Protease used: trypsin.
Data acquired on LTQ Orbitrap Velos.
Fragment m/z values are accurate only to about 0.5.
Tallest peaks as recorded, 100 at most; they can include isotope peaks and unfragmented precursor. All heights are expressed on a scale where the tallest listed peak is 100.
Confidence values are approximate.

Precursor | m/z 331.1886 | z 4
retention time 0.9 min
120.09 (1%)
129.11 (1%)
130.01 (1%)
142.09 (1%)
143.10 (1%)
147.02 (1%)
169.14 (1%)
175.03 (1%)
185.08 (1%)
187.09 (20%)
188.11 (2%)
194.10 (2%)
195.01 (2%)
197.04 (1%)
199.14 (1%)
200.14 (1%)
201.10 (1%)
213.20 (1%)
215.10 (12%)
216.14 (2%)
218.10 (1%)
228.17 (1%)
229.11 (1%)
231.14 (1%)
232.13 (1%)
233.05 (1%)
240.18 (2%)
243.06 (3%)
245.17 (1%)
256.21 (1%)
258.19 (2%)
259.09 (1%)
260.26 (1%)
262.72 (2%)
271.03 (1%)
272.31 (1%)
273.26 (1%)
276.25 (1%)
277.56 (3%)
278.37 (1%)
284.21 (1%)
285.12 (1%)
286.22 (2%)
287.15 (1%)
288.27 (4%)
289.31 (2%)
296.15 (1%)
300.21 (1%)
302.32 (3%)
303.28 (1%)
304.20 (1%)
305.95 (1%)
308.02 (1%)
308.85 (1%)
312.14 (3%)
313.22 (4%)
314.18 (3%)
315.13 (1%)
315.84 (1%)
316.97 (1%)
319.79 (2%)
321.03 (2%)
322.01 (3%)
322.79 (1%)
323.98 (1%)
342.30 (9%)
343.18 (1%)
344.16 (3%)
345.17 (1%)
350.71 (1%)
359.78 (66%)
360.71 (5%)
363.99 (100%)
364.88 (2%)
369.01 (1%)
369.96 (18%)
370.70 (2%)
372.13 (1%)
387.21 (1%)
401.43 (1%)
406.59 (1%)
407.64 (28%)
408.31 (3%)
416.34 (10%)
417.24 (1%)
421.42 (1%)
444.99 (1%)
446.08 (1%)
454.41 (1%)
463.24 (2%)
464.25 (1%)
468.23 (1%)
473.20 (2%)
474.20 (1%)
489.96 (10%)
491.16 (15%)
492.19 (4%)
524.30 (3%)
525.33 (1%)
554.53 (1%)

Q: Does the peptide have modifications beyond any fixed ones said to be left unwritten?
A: Negative.

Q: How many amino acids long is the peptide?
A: Length: 11 residues.

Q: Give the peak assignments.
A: 288.27 (y2), 524.30 (y4), 359.78 (y6^2+), 416.34 (y7^2+), 489.96 (y8^2+), 369.96 (y9^3+), 215.10 (b2), 344.16 (b3), 491.16 (b4), 363.99 (y9-18^3+), 473.20 (b4-18), 187.09 (a2), 407.64 (y10^3+ or y7-17^2+), 474.20 (b4-18 isotope), 492.19 (b4 isotope), 525.33 (y4 isotope)

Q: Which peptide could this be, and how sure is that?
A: TLEFLGHHVIR [0.99]

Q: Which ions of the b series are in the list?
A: b2, b3 and b4.

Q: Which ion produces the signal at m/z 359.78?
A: That's y6^2+ at m/z 359.78, in other words the last 6 residues (GHHVIR), charge 2+.